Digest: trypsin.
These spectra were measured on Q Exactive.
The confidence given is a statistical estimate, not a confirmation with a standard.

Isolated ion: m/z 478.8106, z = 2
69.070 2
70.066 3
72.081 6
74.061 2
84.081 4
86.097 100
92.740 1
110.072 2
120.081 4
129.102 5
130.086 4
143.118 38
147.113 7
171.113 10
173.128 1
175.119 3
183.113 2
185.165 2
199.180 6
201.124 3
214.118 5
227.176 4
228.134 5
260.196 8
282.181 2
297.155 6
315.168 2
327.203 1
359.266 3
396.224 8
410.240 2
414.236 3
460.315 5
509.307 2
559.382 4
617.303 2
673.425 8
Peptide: GLINVTVIK [0.99]
PTMs: none; Monoisotopic mass: 955.6066 Da; Intensity explained: 88%; Bonds covered: 7 of 8; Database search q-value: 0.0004; Observed mass: 955.607 Da
Ion assignments: 72.081 immonium V, 74.061 immonium T, 84.081 immonium K-17, 86.097 immonium L/I, 129.102 y1-18, 130.086 y1-17, 143.118 a2, 147.113 y1, 171.113 b2, 173.128 int. VT-28, 183.113 int. VT-18, 199.180 int. LI-28, 201.124 int. VT, 214.118 int. NV, 227.176 int. LI, 228.134 int. IN, 260.196 y2, 297.155 int. NVT-18, 315.168 int. NVT, 327.203 int. INV, 359.266 y3, 414.236 int. NVTV, 460.315 y4, 559.382 y5, 673.425 y6